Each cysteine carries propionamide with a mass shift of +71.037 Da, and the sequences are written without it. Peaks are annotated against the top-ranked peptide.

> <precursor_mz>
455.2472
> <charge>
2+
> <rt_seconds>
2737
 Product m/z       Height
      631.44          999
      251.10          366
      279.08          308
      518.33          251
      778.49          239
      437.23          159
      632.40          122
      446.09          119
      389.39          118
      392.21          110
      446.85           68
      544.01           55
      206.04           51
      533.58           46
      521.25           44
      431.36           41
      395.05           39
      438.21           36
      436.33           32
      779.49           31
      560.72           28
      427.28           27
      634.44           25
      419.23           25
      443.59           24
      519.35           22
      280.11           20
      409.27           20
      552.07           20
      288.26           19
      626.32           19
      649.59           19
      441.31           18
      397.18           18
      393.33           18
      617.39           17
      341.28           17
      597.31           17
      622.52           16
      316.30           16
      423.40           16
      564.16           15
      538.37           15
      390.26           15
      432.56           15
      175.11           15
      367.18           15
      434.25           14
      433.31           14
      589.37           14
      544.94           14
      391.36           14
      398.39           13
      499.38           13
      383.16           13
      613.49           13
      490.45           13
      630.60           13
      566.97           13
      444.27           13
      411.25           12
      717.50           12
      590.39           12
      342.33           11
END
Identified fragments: 631.44 -> y5; 251.10 -> a2; 279.08 -> b2; 518.33 -> y4; 778.49 -> y6; 632.40 -> y5 13C; 446.09 -> precursor-H2O^2+; 389.39 -> y3; 392.21 -> b3; 521.25 -> b4; 779.49 -> y6 13C; 519.35 -> y4 13C; 393.33 -> b3 13C; 390.26 -> y3 13C
Peptide candidates:
#1 MFLETIR	0.99
Modifications: none | Formula: C41H68N10O11S | Intensity explained: 70% | Bond coverage: 4 of 6 | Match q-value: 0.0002 | Observed mass: 908.480 Da | Order not fixed by the main ion series: T5-R7

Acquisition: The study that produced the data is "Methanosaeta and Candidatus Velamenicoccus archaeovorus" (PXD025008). Sample conditions: run type: fraction series; organism: Methanosaeta and Candidatus Velamenicoccus archaeovorus (enrichment culture); material: cells; medium: methanogenic medium with limonene as carbon source; extract: 10 000 S pellet (10kS cells); fraction: gel slice 02. Enzyme: trypsin. The instrument in this experiment was LTQ Orbitrap Velos; ions were fragmented by CID. The fragment scans are low resolution (about ±0.5 m/z).